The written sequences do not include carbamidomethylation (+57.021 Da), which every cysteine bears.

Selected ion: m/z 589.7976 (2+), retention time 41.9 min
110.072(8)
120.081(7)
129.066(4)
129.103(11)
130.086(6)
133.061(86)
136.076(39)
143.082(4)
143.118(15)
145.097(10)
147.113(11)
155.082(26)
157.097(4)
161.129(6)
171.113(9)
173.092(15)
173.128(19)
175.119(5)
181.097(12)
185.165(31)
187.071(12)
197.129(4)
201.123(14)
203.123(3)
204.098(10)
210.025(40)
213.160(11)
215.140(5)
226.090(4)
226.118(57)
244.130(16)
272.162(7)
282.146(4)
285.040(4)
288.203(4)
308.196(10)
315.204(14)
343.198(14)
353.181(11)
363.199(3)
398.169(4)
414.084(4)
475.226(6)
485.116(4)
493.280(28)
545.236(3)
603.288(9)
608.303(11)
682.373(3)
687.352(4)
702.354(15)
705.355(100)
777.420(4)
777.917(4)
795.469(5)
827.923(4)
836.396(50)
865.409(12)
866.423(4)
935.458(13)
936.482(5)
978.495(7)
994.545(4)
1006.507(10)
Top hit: none found

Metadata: Taxon: Homo sapiens. Conditions of this sample: material: laser-microdissected kidney biopsy tissue (FFPE); clinical group: idiopathic nephrotic syndrome. The protein sample was treated with trypsin for digestion. Precursors were fragmented using HCD; instrument: Orbitrap Exploris 480.